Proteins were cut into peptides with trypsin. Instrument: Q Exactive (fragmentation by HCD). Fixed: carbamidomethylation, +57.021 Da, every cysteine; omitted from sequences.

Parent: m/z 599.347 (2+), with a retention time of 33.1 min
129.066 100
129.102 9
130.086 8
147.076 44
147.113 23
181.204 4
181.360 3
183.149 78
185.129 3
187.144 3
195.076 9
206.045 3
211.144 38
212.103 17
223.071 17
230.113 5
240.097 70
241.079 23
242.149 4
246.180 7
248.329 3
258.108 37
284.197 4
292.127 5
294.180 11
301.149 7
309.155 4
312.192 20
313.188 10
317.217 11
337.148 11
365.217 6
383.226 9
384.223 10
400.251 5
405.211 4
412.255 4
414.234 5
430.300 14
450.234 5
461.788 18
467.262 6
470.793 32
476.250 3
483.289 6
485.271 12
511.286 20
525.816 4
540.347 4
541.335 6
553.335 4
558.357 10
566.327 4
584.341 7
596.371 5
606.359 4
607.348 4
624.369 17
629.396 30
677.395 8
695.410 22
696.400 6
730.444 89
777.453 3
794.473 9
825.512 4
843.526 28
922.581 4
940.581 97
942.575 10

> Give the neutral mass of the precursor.
1196.679 Da = 2 × (m/z − 1.00728).

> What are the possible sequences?
EQPLTAQLAVK
Certainty: 99%

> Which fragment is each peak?
y1-H2O at 129.102, y1-NH3 at 130.086, y1 at 147.113, internal-PL-CO at 183.149, internal-LA at 185.129, internal-PL at 211.144, a2 at 230.113, b2-H2O at 240.097, b2-NH3 at 241.079, internal-QL at 242.149, y2 at 246.180, b2 at 258.108, internal-LAV at 284.197, internal-PLT-H2O at 294.180, internal-TAQ at 301.149, internal-PLT at 312.192, internal-AQL at 313.188, y3 at 317.217, b3-H2O at 337.148, internal-PLTA at 383.226, internal-AQLA at 384.223, internal-QLAV at 412.255, internal-LTAQ at 414.234, y4 at 430.300, b4-H2O at 450.234, y9-H2O^2 at 461.788, y9^2 at 470.793, internal-PLTAQ at 511.286, y10-H2O^2 at 525.816, y5-NH3 at 541.335, y5 at 558.357, internal-PLTAQL at 624.369, y6 at 629.396, y7 at 730.444, y8-H2O at 825.512, y8 at 843.526, y9 at 940.581

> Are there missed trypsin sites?
There are none.

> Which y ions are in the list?
y1, y2, y3, y4, y5, y6, y7, y8 and y9.

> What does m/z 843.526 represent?
Ion y8 is the peak at m/z 843.526: the last 8 residues (LTAQLAVK), charge 1+.